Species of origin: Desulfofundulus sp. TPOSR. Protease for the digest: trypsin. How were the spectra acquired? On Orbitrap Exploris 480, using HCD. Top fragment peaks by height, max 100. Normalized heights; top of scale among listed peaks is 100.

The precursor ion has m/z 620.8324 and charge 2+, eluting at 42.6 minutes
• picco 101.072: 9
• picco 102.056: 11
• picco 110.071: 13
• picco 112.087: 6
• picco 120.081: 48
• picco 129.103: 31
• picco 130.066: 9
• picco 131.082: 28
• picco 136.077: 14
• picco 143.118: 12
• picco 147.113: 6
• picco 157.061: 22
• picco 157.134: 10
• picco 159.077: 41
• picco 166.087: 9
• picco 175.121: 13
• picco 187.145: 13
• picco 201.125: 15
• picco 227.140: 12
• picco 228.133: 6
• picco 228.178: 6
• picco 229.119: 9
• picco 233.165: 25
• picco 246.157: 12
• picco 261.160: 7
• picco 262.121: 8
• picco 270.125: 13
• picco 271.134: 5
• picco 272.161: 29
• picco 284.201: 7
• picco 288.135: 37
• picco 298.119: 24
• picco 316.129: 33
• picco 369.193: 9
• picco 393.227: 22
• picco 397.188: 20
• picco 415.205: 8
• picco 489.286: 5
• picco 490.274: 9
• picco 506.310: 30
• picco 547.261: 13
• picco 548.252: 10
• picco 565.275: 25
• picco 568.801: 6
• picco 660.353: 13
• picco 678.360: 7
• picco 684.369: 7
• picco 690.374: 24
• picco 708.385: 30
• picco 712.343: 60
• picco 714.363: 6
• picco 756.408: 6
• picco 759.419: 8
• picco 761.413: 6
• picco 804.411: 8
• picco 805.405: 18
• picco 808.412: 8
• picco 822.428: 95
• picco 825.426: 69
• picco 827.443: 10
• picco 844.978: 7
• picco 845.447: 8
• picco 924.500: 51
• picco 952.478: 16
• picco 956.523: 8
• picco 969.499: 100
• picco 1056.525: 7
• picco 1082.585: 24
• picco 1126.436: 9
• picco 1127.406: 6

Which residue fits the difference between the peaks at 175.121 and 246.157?
The interval measures 71.036 and matches alanine (A), residue mass 71.037.

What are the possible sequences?
SALFNW[Oxidation]LFAR (fairly high)

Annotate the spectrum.
Imm-R-NH3	112.09
Imm-F	120.08
a2	131.08
b2	159.08
y1	175.12
y2	246.16
b3	272.16
y3	393.23
y4-NH3	489.29
y4	506.31
y9-NH3++	568.80
y5	708.39
y6-NH3	805.41
y6	822.43
y7-NH3	952.48
y7	969.50
y8	1082.59

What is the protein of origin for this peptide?
Glutamate--tRNA ligase (gltX, A0A1M6G3F8, Desulfofundulus thermosubterraneus), residues 23 to 32 (not unique: other genes encoding it, 1).

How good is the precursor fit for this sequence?
Error in ppm: +8.2 (calculated m/z 620.8273).

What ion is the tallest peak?
The peak at m/z 969.499 comes from y7, that is, the last 7 residues (FNWLFAR), charge 1+.

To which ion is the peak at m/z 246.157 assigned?
That peak, m/z 246.157, is y2: the last 2 residues (AR), charge 1+.